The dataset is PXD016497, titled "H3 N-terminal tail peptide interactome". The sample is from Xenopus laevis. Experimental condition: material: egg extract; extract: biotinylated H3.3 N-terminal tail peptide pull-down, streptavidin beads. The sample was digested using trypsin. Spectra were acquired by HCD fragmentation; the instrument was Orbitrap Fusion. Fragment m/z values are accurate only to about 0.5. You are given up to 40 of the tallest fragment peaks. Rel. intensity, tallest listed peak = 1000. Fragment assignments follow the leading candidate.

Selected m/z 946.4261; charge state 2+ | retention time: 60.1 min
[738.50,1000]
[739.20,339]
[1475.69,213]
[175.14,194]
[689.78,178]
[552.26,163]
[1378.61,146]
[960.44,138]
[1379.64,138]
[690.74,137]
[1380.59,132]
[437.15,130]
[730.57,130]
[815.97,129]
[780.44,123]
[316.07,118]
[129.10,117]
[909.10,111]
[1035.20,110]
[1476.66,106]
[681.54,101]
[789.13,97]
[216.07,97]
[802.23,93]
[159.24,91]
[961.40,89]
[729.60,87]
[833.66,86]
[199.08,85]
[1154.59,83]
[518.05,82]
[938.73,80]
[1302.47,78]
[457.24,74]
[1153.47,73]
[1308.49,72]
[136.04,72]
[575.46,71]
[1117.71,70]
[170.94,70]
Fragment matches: 175.14 is y1, 437.15 is y3, 552.26 is y4, 780.44 is y6, 1153.47 is y10, 1378.61 is y12, 689.78 is y12++, 1475.69 is y13, 738.50 is y13++, 789.13 is y14++, 316.07 is b2, 739.20 is b6, 1379.64 is y12 13C, 1476.66 is y13 13C
Best match: WETPPQNTASLDDFDR (secure, 99%)
Monoisotopic mass: 1890.8384 Da | Error: -0.4 ppm | Share of listed intensity explained: 55% | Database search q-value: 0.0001 | Measured neutral mass: 1890.838 Da | Order taken from the database: W1-E2, P5-Q6, N7-S10, L11-D12, F14-D15